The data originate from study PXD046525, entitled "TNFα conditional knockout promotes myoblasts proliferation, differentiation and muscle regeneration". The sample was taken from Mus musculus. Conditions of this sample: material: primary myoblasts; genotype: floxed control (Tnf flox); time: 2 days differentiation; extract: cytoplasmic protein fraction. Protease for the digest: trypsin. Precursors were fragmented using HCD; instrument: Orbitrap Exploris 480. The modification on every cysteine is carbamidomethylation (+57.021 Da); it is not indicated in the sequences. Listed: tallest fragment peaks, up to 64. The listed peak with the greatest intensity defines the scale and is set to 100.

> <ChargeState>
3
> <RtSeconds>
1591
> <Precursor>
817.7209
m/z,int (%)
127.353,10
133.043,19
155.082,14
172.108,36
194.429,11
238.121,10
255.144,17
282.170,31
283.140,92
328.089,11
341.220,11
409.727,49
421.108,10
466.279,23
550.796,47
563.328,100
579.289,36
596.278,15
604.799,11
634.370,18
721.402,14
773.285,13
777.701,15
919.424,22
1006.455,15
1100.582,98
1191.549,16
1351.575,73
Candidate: NVDHLPGGESQGCPGQPSAPPPPR (0.90)
Mods: only the fixed ones; Chemical formula: C103H159N33O35S; Calculated monoisotopic mass: 2450.1397 Da; Precursor mass error: +0.5 ppm; Explained intensity: 83%; Protein match: TBC1 domain family member 1 (Tbc1d1, Q60949); Residues: 631-654; Species: Mus musculus; Stretches of unproven order: N1-L5, P6-E9, Q11-G12, P14-Q16, P21-R24
Fragment assignments: 563.328 = y5, 1100.582 = y11, 283.140 = internal PGQ, 1351.575 = b13, 409.727 = y8²⁺, 550.796 = y11²⁺, 579.289 = b5, 282.170 = y5²⁺, 466.279 = y4, 919.424 = b9, 133.043 = C(cam) immonium, 634.370 = y6, 255.144 = y2-NH3, 1191.549 = b12, 1006.455 = b10, 596.278 = b12²⁺, 721.402 = y7, 155.082 = internal PG